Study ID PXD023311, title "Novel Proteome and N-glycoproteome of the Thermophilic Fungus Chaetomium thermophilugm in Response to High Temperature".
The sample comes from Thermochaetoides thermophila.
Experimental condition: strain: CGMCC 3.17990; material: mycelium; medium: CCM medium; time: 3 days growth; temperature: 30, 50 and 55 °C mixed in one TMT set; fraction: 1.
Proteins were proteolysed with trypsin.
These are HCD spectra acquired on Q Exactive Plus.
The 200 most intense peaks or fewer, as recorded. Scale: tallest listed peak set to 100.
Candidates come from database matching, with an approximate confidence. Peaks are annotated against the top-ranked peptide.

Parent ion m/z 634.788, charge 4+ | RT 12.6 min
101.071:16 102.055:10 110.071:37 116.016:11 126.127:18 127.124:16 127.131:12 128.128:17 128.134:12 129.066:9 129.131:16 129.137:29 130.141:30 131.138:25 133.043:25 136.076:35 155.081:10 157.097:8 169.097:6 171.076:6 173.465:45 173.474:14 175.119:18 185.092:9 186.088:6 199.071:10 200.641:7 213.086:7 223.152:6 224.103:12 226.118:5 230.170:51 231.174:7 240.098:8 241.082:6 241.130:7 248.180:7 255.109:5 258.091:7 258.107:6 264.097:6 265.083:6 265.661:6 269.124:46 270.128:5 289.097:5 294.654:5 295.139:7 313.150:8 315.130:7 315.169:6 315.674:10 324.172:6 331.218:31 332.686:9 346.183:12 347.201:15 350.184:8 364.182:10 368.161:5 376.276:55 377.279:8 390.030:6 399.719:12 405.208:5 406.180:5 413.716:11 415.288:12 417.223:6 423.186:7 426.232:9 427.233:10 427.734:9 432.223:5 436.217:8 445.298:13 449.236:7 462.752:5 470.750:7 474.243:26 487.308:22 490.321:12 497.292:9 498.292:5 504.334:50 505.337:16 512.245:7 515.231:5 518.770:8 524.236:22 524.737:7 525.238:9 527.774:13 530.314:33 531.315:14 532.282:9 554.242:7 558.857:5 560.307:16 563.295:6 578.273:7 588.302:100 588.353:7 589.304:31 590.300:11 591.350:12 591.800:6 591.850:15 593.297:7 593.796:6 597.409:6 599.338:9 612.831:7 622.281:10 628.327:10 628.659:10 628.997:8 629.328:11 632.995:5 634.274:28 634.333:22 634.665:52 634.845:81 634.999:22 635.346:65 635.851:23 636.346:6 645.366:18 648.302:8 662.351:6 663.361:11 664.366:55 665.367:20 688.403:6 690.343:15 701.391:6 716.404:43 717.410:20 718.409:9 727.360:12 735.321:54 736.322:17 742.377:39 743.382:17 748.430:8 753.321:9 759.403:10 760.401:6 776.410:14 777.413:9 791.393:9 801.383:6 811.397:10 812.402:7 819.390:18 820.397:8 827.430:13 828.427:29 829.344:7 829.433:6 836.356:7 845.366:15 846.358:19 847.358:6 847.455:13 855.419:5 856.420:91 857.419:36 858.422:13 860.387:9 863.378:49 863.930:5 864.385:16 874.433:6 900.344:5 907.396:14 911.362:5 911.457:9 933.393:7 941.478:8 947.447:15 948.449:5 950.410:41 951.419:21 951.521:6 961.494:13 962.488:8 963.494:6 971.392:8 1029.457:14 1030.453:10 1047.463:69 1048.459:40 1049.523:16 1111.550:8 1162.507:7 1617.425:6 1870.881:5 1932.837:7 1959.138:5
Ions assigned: 376.28: y1 | 504.33: y2 | 664.37: y3 | 332.69: y3^2 | 827.43: y4 | 941.48: y5 | 415.29: b2 | 530.31: b3 | 265.66: b3^2 | 690.34: b4 | 819.39: b5 | 947.45: b6 | 554.24: b7^2 | 487.31: y2-NH3 | 324.17: y3-NH3^2 | 801.38: b5-H2O | 846.36: b13-H2O^2 | 662.35: a4 | 791.39: a5 | 101.07: imm. Q | 102.06: imm. E | 133.04: imm. C(cam) | 136.08: imm. Y | 230.17: whole tag | 126.13: reporter ion | 127.12: reporter ion | 127.13: reporter ion | 128.13: reporter ion | 128.13: reporter ion | 129.13: reporter ion | 129.14: reporter ion | 130.14: reporter ion | 131.14: reporter ion | 231.17: whole tag isotope | 377.28: y1 isotope | 505.34: y2 isotope | 531.32: b3 isotope | 665.37: y3 isotope | 820.40: b5 isotope | 948.45: b6 isotope
Interpretation: K(+229.16)GDC(+57.02)EQC(+57.02)SSGQENYC(+57.02)QK(+229.16)
Confidence: confident, 98%
Other possibilities: none
Theoretical neutral mass: 2535.1194 Da
Matched intensity: 25%
Bond coverage: 11 of 16
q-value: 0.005
Protein's organism: Chaetomium thermophilum
Observed mass: 2535.123 Da
Residues the ladder does not order: K1-G2, S8-E12